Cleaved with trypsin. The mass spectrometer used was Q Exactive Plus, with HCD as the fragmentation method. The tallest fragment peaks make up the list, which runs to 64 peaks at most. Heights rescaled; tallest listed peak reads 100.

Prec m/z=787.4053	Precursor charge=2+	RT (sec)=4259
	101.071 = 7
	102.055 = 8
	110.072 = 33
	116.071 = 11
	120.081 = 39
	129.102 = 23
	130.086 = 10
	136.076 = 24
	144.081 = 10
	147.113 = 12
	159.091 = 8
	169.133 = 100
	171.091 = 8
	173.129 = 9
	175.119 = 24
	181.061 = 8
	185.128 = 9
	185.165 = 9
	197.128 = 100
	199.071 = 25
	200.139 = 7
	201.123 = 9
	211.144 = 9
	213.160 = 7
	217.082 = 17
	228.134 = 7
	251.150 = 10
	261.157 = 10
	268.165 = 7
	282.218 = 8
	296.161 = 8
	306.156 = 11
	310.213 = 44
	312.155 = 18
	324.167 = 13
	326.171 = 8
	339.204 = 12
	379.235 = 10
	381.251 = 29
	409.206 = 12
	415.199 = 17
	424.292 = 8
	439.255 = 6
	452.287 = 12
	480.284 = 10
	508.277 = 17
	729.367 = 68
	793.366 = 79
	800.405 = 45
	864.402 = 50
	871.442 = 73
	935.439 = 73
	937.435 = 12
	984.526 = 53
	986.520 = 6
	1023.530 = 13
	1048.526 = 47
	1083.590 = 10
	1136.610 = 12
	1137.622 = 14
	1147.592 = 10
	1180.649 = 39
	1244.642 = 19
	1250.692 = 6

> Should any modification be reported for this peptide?
Yes, the peptide bears oxidation on M11.

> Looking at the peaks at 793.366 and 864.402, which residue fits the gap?
The two peaks differ by 71.036; this matches alanine (A), residue mass 71.037.

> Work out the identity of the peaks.
102.055: a1
159.091: W immonium
175.119: y1
199.071: b2-H2O
217.082: b2
310.213: int LPV
312.155: b3-H2O
381.251: int PVIA
409.206: b4-H2O
452.287: int PVIAA
508.277: b5-H2O
729.367: y6-CH4SO
793.366: y6
800.405: y7-CH4SO
864.402: y7
871.442: y8-CH4SO
935.439: y8
984.526: y9-CH4SO
1048.526: y9
1083.590: y10-CH4SO
1147.592: y10
1180.649: y11-CH4SO
1244.642: y11

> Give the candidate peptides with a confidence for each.
1. ESLPVIAAPSM(+15.99)WTR, 0.95

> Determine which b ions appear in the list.
b2.